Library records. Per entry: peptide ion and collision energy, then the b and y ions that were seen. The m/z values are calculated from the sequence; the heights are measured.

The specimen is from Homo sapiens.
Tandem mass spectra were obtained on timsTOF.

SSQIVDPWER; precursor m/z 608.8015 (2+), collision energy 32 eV
[303.130, 92] = b3
[416.214, 58] = b4
[490.241, 60] = y3
[515.282, 80] = b5
[587.294, 97] = y4
[702.321, 80] = y5
[801.389, 96] = y6
[914.473, 100] = y7
[1042.532, 37] = y8

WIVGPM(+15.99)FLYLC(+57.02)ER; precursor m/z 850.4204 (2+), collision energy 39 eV
[300.171, 82] = b2
[304.162, 27] = y2
[399.239, 62] = b3
[456.261, 52] = b4
[464.192, 59] = y3
[553.313, 47] = b5
[577.276, 30] = y4
[700.349, 22] = b6
[740.340, 100] = y5
[847.417, 20] = b7
[853.424, 53] = y6
[960.501, 52] = b8
[1000.492, 90] = y7
[1236.649, 23] = b10
[1244.580, 24] = y9
[1301.602, 42] = y10
[1396.679, 54] = b11
[1400.670, 24] = y11
[1525.722, 30] = b12

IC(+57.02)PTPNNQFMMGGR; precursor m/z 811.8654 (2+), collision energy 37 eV
[274.122, 50] = b2
[289.162, 60] = y3
[371.175, 49] = b3
[420.202, 35] = y4
[472.222, 100] = b4
[551.243, 52] = y5
[683.318, 28] = b6
[698.311, 21] = y6
[797.361, 54] = b7
[826.370, 35] = y7
[925.420, 61] = b8
[940.413, 46] = y8
[1054.456, 27] = y9
[1072.488, 29] = b9
[1151.508, 96] = y10
[1203.529, 28] = b10
[1252.556, 29] = y11
[1334.569, 34] = b11
[1349.609, 68] = y12

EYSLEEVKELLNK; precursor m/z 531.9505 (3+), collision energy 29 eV
[261.156, 77] = y2
[487.324, 26] = y4
[551.311, 50] = y9++
[607.853, 100] = y10++
[651.369, 54] = y11++
[744.461, 42] = y6

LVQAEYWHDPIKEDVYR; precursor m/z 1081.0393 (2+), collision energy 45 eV
[338.182, 77] = y2
[412.255, 86] = b4
[541.298, 49] = b5
[890.441, 42] = b7
[1019.552, 41] = y8
[1142.526, 100] = b9
[1271.638, 40] = y10
[1609.801, 54] = b13

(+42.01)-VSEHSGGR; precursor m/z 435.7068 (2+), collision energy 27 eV
[289.162, 18] = y3
[358.161, 15] = b3
[376.194, 100] = y4
[495.220, 10] = b4
[513.253, 100] = y5
[582.252, 18] = b5
[696.295, 18] = b7

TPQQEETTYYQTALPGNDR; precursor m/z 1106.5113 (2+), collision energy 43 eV
[455.225, 31] = b4
[461.210, 66] = y4
[558.263, 100] = y5
[671.347, 81] = y6
[742.384, 65] = y7
[843.432, 50] = y8
[915.405, 40] = b8
[1078.469, 92] = b9
[1134.554, 42] = y10
[1297.617, 36] = y11
[1654.760, 81] = b14

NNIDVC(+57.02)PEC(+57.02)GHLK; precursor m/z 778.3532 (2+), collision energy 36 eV
[229.093, 52] = b2
[342.177, 64] = b3
[457.204, 61] = b4
[556.273, 44] = b5
[614.308, 38] = y5
[716.303, 30] = b6
[743.350, 38] = y6
[840.403, 49] = y7
[1000.434, 48] = y8
[1099.502, 16] = y9
[1214.529, 100] = y10
[1327.613, 25] = y11

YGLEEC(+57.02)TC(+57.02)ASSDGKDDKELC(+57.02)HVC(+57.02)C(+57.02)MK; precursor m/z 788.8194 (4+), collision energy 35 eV
[221.092, 43] = b2
[334.176, 38] = b3
[417.675, 63] = y6++
[438.184, 30] = y3
[463.219, 56] = b4
[592.261, 44] = b5
[598.215, 72] = y4
[682.801, 37] = y10++
[697.283, 29] = y5
[752.292, 41] = b6
[797.828, 100] = y12++
[834.342, 57] = y6
[853.340, 73] = b7
[890.386, 92] = y14++
[994.373, 29] = y7
[1013.370, 39] = b8
[1034.931, 75] = y17++
[1070.450, 26] = y18++
[1150.465, 95] = y19++
[1200.989, 39] = y20++
[1345.526, 90] = y22++
[1479.621, 40] = y11

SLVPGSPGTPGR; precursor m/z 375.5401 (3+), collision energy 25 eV
[462.749, 64] = y10++
[487.262, 100] = y5
[519.291, 55] = y11++
[638.351, 26] = b7
[695.372, 80] = b8
[728.369, 61] = y8

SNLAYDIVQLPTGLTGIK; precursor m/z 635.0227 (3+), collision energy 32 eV
[315.166, 30] = b3
[386.203, 48] = b4
[393.740, 86] = y8++
[514.311, 26] = y10++
[549.267, 39] = b5
[588.372, 42] = y6
[664.294, 39] = b6
[689.419, 34] = y7
[777.378, 50] = b7
[786.472, 100] = y8
[876.446, 48] = b8
[899.556, 43] = y9
[1004.505, 22] = b9
[1027.615, 48] = y10
[1126.683, 24] = y11
[1239.767, 23] = y12

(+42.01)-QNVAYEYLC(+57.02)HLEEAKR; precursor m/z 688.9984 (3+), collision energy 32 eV
[285.119, 53] = b2
[374.251, 19] = y3
[384.188, 58] = b3
[455.225, 25] = b4
[503.294, 77] = y4
[521.759, 81] = y8++
[578.301, 54] = y9++
[618.288, 62] = b5
[632.336, 28] = y5
[659.832, 72] = y10++
[717.330, 53] = b11++
[724.354, 97] = y11++
[745.420, 52] = y6
[805.885, 84] = y12++
[841.404, 100] = y13++
[882.479, 35] = y7
[890.938, 60] = y14++
[910.394, 56] = b7
[947.959, 63] = y15++
[1042.510, 34] = y8
[1318.657, 54] = y10

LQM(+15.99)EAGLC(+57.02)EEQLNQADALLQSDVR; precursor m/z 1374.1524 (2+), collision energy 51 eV
[518.228, 100] = b4
[589.265, 52] = b5
[604.305, 70] = y5
[717.389, 83] = y6
[1016.537, 60] = y9
[1087.574, 31] = y10